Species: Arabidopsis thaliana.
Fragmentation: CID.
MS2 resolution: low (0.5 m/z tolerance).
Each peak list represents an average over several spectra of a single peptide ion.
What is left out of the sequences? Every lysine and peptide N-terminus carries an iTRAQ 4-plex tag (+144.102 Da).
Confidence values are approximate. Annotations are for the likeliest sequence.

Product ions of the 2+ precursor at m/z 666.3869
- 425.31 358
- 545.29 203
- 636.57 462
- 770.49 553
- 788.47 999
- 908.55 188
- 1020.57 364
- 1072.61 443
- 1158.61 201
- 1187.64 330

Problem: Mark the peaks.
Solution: y3+ (425.31), y6+ (788.47), y9+ (1072.61), b6+ (770.49), b8+ (1020.57), y4-NH3+ (545.29)

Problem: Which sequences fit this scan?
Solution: DNGLLLHIHR
Est. probability: 99%